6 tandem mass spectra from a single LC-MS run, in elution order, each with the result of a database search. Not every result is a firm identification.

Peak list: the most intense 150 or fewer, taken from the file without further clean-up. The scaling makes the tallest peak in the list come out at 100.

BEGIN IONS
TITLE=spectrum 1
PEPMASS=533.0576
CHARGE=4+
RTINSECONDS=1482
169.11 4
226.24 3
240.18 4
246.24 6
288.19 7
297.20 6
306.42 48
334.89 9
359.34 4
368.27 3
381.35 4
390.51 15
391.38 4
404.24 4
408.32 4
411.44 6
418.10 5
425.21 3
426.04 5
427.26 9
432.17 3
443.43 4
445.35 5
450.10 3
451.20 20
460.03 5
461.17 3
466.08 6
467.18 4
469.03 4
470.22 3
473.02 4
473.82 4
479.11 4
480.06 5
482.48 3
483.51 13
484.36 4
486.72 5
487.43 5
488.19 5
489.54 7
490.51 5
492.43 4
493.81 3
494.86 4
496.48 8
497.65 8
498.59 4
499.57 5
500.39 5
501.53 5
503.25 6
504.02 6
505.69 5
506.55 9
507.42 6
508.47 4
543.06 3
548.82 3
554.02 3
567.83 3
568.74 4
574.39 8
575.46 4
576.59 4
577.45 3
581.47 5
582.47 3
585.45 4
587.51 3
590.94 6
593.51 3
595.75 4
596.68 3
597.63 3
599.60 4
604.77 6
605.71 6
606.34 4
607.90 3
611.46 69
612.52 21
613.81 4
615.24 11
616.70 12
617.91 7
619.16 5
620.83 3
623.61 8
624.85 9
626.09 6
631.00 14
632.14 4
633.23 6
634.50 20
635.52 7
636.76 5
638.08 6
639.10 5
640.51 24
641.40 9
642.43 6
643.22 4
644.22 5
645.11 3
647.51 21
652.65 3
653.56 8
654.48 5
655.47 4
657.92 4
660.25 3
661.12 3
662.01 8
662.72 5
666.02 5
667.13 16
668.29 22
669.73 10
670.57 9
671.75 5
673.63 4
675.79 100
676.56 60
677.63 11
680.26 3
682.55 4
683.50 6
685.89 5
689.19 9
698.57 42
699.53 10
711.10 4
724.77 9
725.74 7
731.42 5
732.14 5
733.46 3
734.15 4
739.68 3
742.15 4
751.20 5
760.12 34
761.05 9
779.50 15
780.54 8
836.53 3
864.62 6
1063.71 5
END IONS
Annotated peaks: 611.46: y6, 306.42: y6++, 779.50: y8, 390.51: y8++, 1063.71: y12, 616.70: y14++, 288.19: b2, 640.51: b13++, 675.79: b14++, 451.20: b14+++, 724.77: b15++, 760.12: b16++, 662.01: b21+++, 667.13: b14-H2O++, 612.52: y6 iso1, 780.54: y8 iso1
Best match: TE(cam)AKPVSKPAAAAAPAPAAKPK
Confidence: long shot
Also possible: (cam)-TEAKPVSKPAAAAAPAPAAKPK (long shot)
Neutral mass: 2128.201 Da

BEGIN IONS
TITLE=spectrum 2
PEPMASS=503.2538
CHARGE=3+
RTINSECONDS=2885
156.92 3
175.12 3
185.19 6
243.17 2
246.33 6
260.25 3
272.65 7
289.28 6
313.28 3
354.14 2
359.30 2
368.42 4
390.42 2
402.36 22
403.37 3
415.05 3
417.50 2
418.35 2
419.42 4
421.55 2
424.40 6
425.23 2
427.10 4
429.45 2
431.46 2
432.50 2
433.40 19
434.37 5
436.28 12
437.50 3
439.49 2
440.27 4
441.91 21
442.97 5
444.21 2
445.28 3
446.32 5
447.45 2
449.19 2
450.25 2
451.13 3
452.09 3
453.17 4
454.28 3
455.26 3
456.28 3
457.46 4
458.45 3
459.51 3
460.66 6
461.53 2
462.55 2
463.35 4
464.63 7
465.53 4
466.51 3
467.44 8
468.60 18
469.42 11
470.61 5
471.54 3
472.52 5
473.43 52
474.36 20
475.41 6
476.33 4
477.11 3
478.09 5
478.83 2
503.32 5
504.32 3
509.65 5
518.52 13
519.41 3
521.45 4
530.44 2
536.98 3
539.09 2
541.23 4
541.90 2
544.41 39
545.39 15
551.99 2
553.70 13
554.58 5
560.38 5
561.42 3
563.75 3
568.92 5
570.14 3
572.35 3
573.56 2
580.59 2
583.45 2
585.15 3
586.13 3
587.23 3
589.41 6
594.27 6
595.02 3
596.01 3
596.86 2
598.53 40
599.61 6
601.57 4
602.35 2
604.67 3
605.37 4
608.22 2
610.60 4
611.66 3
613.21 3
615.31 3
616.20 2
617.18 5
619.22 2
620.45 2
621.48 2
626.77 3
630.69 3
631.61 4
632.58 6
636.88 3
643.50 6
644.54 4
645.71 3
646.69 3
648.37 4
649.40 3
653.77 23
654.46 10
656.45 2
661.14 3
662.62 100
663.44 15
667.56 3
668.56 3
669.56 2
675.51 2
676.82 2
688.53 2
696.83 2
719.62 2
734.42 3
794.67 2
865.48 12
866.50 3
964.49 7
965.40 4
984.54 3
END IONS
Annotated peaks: 289.28: y2, 402.36: y3, 473.43: y4, 544.41: y5, 643.50: y6, 598.53: y11++, 662.62: y12++, 185.19: b2, 313.28: b3, 865.48: b8, 433.40: b8++, 964.49: b9, 518.52: b10++, 553.70: b11++, 403.37: y3 iso1, 474.36: y4 iso1, 545.39: y5 iso1, 866.50: b8 iso1, 965.40: b9 iso1
Best match: ALQNAESEVAALNR, carrying a sodium ion in place of a proton (+21.982 Da) at an undetermined site
Confidence: very likely
Neutral mass: 1506.740 Da

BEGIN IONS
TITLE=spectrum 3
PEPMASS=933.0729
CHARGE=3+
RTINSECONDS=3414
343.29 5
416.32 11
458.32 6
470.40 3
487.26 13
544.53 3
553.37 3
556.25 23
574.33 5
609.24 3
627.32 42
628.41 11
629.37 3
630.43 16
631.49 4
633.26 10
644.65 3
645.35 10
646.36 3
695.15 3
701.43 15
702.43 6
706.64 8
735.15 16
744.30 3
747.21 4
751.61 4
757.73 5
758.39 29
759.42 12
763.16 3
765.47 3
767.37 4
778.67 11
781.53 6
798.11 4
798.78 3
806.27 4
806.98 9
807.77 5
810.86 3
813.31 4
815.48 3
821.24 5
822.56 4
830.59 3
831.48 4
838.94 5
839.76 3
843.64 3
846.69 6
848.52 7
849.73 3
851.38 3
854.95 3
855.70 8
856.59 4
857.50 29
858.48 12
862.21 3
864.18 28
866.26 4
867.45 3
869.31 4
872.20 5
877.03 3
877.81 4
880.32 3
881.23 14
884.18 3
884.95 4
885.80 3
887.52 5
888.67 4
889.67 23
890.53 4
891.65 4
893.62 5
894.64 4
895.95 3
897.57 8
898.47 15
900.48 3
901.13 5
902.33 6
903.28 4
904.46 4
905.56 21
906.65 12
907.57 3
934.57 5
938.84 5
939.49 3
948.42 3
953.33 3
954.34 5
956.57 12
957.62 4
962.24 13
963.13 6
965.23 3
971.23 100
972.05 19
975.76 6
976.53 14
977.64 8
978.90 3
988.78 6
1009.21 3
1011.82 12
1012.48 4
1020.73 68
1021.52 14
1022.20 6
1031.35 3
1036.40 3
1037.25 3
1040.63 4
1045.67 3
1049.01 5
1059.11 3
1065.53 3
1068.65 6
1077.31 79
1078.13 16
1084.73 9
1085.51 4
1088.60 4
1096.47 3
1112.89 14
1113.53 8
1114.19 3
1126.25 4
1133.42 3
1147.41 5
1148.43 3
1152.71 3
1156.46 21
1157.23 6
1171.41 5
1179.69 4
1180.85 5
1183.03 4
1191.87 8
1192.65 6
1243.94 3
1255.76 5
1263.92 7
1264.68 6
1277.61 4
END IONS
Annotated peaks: 343.29: y3, 458.32: y4, 630.43: y6, 701.43: y7, 848.52: y8, 905.56: y9, 976.53: y10, 1084.73: b22++, 1112.89: b23++, 556.25: y5-NH3, 631.49: y6 iso1, 702.43: y7 iso1, 906.65: y9 iso1, 977.64: y10 iso1
Best match: CDEEVAALVVDNGSGMCKAGFAGDDAPR
Confidence: likely
Neutral mass: 2796.197 Da

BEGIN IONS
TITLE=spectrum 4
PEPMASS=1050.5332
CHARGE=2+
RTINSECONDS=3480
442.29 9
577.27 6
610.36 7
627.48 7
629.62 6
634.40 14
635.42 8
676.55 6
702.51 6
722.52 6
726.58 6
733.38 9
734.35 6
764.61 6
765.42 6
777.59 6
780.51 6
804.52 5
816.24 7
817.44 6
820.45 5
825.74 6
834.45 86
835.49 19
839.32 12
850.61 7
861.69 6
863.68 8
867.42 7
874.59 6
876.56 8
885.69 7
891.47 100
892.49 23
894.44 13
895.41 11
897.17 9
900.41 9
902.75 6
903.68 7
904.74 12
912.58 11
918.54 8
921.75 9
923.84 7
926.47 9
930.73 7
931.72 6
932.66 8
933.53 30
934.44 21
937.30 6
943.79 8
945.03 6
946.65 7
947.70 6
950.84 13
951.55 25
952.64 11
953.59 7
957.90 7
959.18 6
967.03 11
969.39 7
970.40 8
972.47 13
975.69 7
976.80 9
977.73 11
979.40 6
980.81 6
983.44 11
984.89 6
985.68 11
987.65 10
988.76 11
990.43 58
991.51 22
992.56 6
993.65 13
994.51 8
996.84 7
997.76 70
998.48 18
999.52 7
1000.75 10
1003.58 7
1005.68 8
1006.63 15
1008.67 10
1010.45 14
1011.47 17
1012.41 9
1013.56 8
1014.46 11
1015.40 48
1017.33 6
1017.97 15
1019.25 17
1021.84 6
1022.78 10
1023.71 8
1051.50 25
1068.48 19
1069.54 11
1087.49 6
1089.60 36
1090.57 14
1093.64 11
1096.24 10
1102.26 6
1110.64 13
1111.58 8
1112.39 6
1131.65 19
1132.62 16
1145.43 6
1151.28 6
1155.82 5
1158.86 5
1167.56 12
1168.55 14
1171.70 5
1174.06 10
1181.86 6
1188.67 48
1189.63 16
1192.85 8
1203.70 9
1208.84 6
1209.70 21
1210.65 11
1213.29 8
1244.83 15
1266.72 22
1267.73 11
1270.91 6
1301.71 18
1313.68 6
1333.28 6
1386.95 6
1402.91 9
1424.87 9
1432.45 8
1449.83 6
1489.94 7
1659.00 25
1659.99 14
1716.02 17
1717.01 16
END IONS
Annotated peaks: 634.40: y5, 733.38: y6, 834.45: y7, 891.47: y8, 990.43: y9, 1089.60: y10, 1188.67: y11, 1301.71: y12, 1402.91: y13, 1489.94: y14, 1716.02: y16, 1015.40: y19++, 912.58: b9, 1011.47: b10, 1110.64: b11, 1209.70: b12, 1266.72: b13, 972.47: y9-H2O, 1171.70: y11-NH3, 894.44: b9-H2O, 1093.64: b11-NH3, 1449.83: b15-NH3, 635.42: y5 iso1, 835.49: y7 iso1, 892.49: y8 iso1, 991.51: y9 iso1, 1012.41: b10 iso1, 1090.57: y10 iso1, 1111.58: b11 iso1, 1189.63: y11 iso1, 1210.65: b12 iso1, 1267.73: b13 iso1, 1717.01: y16 iso1
Best match: AANQPESTIVVVGTVTDD(cam)AR
Confidence: long shot
Also possible: AANQPESTIVVVGTVTD(cam)DAR (long shot)
Neutral mass: 2099.052 Da

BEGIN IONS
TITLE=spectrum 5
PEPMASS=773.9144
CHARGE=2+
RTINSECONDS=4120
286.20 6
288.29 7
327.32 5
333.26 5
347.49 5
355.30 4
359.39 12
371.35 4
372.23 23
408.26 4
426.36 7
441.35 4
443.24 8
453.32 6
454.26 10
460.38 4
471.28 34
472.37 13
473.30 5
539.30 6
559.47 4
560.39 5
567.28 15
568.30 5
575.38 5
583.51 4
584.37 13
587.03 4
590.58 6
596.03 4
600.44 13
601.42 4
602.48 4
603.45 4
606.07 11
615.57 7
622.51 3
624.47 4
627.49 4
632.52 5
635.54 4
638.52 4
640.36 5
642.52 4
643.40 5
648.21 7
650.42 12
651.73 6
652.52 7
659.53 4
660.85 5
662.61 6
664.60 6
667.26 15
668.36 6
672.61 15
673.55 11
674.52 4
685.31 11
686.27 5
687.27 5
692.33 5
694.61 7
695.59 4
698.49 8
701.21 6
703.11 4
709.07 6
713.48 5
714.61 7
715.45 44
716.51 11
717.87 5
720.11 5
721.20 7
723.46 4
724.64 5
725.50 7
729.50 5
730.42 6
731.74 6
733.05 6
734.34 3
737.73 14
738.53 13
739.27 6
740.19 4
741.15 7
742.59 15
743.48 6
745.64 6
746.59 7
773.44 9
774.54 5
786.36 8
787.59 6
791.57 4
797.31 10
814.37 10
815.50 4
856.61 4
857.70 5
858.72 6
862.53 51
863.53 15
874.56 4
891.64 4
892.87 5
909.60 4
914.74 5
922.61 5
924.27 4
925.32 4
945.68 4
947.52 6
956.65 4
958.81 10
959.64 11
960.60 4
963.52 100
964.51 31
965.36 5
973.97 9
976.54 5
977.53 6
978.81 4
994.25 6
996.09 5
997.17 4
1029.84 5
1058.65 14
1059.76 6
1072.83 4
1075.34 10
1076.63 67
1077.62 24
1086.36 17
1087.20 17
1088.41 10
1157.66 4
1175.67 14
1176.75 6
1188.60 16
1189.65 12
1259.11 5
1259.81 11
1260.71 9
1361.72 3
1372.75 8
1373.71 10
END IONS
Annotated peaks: 288.29: y2, 359.39: y3, 472.37: y4, 600.44: y5, 715.45: y6, 862.53: y7, 963.52: y8, 1076.63: y9, 1175.67: y10, 1361.72: y11, 372.23: b4, 471.28: b5, 584.37: b6, 685.31: b7, 947.52: b9, 1188.60: b11, 1259.81: b12, 1372.75: b13, 698.49: y6-NH3, 1058.65: y9-H2O, 453.32: b5-H2O, 567.28: b6-NH3, 814.37: b8-H2O, 443.24: a5, 454.26: y4-H2O or b5-NH3, 473.30: y4 iso1, 568.30: b6-NH3 iso1, 601.42: y5 iso1, 686.27: b7 iso1, 716.51: y6 iso1, 815.50: b8-H2O iso1, 863.53: y7 iso1, 964.51: y8 iso1, 1059.76: y9-H2O iso1, 1077.62: y9 iso1, 1176.75: y10 iso1, 1189.65: b11 iso1, 1260.71: b12 iso1
Best match: AGGE(cam)VLTFDQLALR
Confidence: toss-up
Also possible: (cam)-AGGEVLTFDQLALR (long shot)
Neutral mass: 1545.814 Da

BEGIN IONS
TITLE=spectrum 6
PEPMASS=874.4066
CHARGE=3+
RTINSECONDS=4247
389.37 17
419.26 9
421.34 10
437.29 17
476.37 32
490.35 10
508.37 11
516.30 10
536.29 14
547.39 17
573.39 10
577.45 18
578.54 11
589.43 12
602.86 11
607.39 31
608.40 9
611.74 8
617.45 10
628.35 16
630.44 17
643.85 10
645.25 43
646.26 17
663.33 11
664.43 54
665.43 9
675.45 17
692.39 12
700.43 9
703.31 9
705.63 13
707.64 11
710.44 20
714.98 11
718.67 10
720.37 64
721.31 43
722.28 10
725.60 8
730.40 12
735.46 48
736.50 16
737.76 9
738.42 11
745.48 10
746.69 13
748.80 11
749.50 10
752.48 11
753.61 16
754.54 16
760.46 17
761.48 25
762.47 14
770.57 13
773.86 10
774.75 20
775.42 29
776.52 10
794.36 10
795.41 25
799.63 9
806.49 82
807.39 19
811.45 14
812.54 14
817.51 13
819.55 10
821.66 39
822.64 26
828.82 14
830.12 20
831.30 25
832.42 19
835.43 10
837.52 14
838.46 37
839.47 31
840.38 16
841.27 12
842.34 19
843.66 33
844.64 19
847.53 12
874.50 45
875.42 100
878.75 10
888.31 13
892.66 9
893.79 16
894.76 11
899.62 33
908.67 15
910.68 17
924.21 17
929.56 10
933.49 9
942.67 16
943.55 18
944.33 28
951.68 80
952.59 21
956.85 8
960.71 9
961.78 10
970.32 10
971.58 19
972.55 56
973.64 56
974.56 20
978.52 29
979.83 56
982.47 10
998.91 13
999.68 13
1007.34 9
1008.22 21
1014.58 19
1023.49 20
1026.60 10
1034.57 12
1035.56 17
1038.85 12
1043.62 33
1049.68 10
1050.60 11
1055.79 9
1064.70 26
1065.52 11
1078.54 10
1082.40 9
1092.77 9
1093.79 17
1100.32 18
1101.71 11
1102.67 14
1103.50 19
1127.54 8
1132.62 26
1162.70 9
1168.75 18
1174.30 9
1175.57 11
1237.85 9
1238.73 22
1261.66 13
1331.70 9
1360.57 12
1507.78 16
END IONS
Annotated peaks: 389.37: y3, 476.37: y4, 577.45: y5, 664.43: y6, 735.46: y7, 806.49: y8, 978.52: y10, 1049.68: y11, 951.68: y17++, 1008.22: y18++, 1043.62: y19++, 437.29: b3, 536.29: b4, 607.39: b5, 720.37: b6, 835.43: b7, 982.47: b8, 908.67: b15++, 944.33: b16++, 979.83: b17++, 419.26: b3-H2O, 899.62: b15-H2O++, 1064.70: b19-H2O++, 608.40: b5 iso1, 665.43: y6 iso1, 736.50: y7 iso1, 807.39: y8 iso1
Best match: LC(cam)YVALDFE(cam)QEM(ox)ATAAASTSLEK
Confidence: toss-up
Also possible: LC(cam)YVALDFEQE(cam)M(ox)ATAAASTSLEK (long shot); LC(cam)YVALD(cam)FEQEM(ox)ATAAASTSLEK (long shot)
Neutral mass: 2620.198 Da

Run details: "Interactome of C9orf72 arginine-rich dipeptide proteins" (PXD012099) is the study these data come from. This one is from Drosophila melanogaster. Tandem affinity purification (protein G/streptavidin GSTAP tag, TEV cleavage) of dipeptide proteins from fly heads; trypsin digestion; C8 tip cleanup; nanoLC C18 90 min gradient; LTQ Orbitrap Velos top-15 DDA with CID; Mascot search. Sample details: material: brain (adult neurons); genotype: elavGS-driven polyPR (90-100 repeats) with GSTAP tag; treatment: bait: polyPR; extract: tandem affinity purification (GSTAP). The enzyme used for digestion was trypsin. MS/MS on LTQ Orbitrap Velos, fragmentation by CID. Fragment m/z values are accurate only to about 0.5.